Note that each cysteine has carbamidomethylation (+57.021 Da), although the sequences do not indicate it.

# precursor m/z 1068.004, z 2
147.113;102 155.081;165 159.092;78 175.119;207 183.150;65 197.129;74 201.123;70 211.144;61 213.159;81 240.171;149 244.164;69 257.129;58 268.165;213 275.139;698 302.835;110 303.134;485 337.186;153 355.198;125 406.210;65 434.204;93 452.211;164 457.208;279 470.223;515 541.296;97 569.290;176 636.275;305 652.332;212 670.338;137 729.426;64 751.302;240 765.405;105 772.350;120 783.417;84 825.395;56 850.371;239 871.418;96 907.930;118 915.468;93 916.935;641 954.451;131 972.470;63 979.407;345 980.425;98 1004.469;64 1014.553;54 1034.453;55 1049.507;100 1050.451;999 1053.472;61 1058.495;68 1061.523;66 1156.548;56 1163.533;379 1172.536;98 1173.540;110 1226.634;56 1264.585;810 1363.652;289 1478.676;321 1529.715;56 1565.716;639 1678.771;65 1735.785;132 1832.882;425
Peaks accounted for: 155.081 = PG internal; 175.119 = y1; 201.123 = LS internal; 268.165 = PGL internal; 275.139 = a2; 303.134 = b2; 355.198 = PGLS internal; 457.208 = b4; 470.223 = PGLSD internal; 569.290 = PGLSDV internal; 636.275 = y5; 751.302 = y6; 772.350 = b7; 850.371 = y7; 871.418 = b8; 907.930 = y17-H2O 2+; 916.935 = y17 2+; 954.451 = b9-H2O; 972.470 = b9; 979.407 = y8; 1050.451 = y9; 1163.533 = y10; 1264.585 = y11; 1363.652 = y12; 1478.676 = y13; 1565.716 = y14; 1832.882 = y17
Proposed peptide: (+26.02)-EFPGLSDVTIAEVDCTAER, probable
PTMs: an acetaldehyde adduct on the N-terminus | Matched intensity: 73% | Bonds covered: 13 of 18 | Protein: Thioredoxin domain-containing protein 5 (Txndc5, Q91W90) | Location: 352-370 | Taxon: Mus musculus | Stretches of unproven order: E1-F2, P3-G4, C15-E18

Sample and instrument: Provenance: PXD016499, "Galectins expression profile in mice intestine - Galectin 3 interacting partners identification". Sampled organism(s): Mus musculus. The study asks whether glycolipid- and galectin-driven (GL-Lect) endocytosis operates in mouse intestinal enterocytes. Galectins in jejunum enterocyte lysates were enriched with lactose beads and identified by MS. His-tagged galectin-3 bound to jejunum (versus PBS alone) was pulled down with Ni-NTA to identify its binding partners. Sample details: strain: C57BL/6; material: jejunum enterocytes. Cleaved with trypsin. Method used for fragmentation: HCD.